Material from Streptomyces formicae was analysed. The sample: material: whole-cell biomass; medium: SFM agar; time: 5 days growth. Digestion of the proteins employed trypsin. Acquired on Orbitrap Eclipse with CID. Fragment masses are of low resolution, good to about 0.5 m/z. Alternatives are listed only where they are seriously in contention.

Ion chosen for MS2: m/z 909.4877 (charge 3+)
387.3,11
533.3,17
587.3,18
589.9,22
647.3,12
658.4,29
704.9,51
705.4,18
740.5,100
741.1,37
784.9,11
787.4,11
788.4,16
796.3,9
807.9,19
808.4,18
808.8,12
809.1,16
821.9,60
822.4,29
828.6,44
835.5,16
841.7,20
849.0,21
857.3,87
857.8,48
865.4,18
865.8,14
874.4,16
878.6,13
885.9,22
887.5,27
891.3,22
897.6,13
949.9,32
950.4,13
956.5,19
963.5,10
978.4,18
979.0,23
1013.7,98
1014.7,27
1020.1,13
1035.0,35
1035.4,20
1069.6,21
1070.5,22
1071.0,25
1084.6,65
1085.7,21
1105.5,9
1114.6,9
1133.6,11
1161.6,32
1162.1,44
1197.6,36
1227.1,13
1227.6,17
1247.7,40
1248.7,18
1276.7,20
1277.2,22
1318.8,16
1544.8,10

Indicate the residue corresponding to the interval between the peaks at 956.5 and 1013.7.
For a gap of 57.2, the match is glycine (G), with residue mass 57.0.

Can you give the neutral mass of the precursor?
2725.441 Da. Working: subtract the proton mass 1.00728 from the m/z, then multiply by 3.

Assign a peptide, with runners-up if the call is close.
(+304.21)-VFFHTEIDDAYAGQGLASILVR [99%]

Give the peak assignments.
387.3 [y3 +LVR], 587.3 [y5 +SI], 658.4 [y6 +A], 828.6 [y8 +GL], 956.5 [y9 +Q], 1013.7 [y10 +G], 1084.6 [y11 +A], 1247.7 [y12 +Y], 1318.8 [y13 +A], 1162.1 [y21^2], 835.5 [b4], 589.9 [b7^2 +TEI], 647.3 [b8^2 +D], 704.9 [b9^2 +D], 740.5 [b10^2 +A], 821.9 [b11^2 +Y], 857.3 [b12^2 +A], 885.9 [b13^2 +G], 949.9 [b14^2 +Q], 979.0 [b15^2 +G], 1035.0 [b16^2 +L], 1070.5 [b17^2 +A], 1227.1 [b20^2 +SIL], 1276.7 [b21^2 +V], 1014.7 [y10 isotope], 1085.7 [y11 isotope], 1248.7 [y12 isotope]

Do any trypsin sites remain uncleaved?
It has none.

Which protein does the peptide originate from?
N-acetyltransferase domain-containing protein (KY5_0042c, A0A291Q0C0), residues 41 to 62.